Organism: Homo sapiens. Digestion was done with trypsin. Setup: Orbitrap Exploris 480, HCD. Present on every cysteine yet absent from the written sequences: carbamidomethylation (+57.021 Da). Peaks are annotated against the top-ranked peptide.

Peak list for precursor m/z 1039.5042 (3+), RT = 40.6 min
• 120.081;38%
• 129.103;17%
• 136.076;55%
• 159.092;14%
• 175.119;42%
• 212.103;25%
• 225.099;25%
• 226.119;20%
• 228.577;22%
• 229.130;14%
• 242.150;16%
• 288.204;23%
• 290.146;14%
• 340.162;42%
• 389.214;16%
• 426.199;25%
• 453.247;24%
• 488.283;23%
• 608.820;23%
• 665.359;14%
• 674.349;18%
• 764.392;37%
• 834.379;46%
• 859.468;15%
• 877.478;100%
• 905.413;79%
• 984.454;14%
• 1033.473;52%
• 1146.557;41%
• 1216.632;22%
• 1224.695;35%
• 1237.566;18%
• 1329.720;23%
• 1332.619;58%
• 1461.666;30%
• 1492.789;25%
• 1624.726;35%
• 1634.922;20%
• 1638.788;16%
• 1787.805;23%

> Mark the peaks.
175.119  y1 +R
290.146  y2 +D
389.214  y3 +V
488.283  y4 +V
674.349  y6 +AD
834.379  y7 +C
905.413  y8 +A
1033.473  y9 +Q
1146.557  y10 +L
1332.619  y12 +GE
1461.666  y13 +E
1624.726  y14 +Y
1787.805  y15 +Y
225.099  b2 +SH
212.103  b4(2+) +PT
764.392  b7 +ILD
877.478  b8 +I
1216.632  b11 +PNQ
608.820  b11(2+)
1329.720  b12 +L
665.359  b12(2+)
1492.789  b13 +Y
859.468  b8-18
242.150  int(QL)
340.162  int(PNQ)
453.247  int(IPNQ)
136.076  imm(Y)

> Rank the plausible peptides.
SHPTILDIPNQLYYEGELQACADVVDR
Probability: 99%

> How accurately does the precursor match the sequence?
The computed m/z is 1039.5046; the error is therefore -0.4 ppm.

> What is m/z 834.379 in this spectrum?
At m/z 834.379 the ion is y7, which denotes the last 7 residues (CADVVDR), charge 1+.

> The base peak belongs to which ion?
m/z 877.478 is assigned as b8, that is, the first 8 residues (SHPTILDI), charge 1+.

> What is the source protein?
Helicase MOV-10 (MOV10, Q9HCE1), residues 734 to 760.